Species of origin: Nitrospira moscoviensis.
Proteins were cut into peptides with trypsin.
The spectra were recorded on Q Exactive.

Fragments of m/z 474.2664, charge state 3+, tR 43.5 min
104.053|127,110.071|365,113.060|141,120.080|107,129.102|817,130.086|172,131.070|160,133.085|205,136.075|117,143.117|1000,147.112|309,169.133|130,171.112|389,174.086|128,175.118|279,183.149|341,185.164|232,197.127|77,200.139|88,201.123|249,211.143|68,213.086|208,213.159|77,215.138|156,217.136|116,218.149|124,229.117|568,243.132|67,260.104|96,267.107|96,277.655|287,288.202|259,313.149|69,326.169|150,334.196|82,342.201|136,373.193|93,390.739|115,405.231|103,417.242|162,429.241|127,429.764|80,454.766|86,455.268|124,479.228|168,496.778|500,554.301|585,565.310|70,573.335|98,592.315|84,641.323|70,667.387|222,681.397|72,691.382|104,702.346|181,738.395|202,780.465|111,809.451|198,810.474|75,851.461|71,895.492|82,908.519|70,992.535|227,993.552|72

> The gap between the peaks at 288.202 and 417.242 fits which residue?
The peaks are 129.040 apart, matching glutamate (E) with residue mass 129.043.

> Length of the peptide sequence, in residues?
The peptide has 12 residues.

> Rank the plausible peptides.
  NSKVPDIIHELR (confidence 99%)

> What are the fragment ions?
110.071 immonium H, 174.086 a2, 175.118 y1, 277.655 y4^2, 288.202 y2, 313.149 b3-NH3, 326.169 int(PDI), 334.196 y5^2, 342.201 int(DII), 390.739 y6^2, 417.242 y3, 429.241 b4, 496.778 y8^2, 554.301 y4, 641.323 b6, 667.387 y5, 780.465 y6, 895.492 y7, 992.535 y8

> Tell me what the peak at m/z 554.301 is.
At m/z 554.301: y4, corresponding to the last 4 residues (HELR), charge 1+.

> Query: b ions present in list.
b4 and b6.

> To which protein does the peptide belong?
UDP-glucose/GDP-mannose dehydrogenase family protein (NITMOv2_3370, A0A0K2GGL3), residues 332 to 343.

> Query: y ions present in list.
y1, y2, y3, y4, y5, y6, y7 and y8.